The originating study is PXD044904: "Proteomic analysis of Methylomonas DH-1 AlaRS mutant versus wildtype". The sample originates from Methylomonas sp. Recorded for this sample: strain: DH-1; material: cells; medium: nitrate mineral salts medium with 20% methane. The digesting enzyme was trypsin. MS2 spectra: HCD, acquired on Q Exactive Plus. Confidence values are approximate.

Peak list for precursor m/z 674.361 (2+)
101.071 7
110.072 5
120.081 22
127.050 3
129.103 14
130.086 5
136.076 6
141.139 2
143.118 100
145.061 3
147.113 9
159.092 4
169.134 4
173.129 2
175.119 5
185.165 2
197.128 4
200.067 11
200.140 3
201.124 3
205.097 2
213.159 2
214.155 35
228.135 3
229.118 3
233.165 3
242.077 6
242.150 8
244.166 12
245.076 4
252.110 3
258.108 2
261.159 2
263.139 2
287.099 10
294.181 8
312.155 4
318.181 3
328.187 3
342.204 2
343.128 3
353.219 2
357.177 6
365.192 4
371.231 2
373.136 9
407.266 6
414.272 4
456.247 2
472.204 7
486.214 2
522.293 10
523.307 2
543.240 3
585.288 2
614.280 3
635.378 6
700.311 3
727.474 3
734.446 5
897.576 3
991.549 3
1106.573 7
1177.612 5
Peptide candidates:
- (+57.02)-LADEQVIDLFK (prob. 0.90)
Modified residues: carbamidomethylation on the N-terminus | Calculated mass: 1346.7082 Da | Matched intensity: 71% | Bonds covered: 9 of 10 | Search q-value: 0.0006 | Precursor neutral mass: 1346.707 Da
Ions assigned: Q immonium 101.071, F immonium 120.081, y1-H2O 129.103, y1-NH3 130.086, a1 143.118, y1 147.113, int VI-CO 185.165, int QV-CO 200.140, int ID-CO 201.124, int VI 213.159, a2 214.155, int QV 228.135, int ID 229.118, int LF-CO 233.165, b2 242.150, int DE 245.076, int EQ 258.108, int LF 261.159, y2 294.181, int VID 328.187, int IDL 342.204, b3 357.177, int DEQ 373.136, y3 407.266, int QVID 456.247, int DEQV 472.204, y4 522.293, b5 614.280, y5 635.378, y6 734.446, y8 991.549, y9 1106.573, y10 1177.612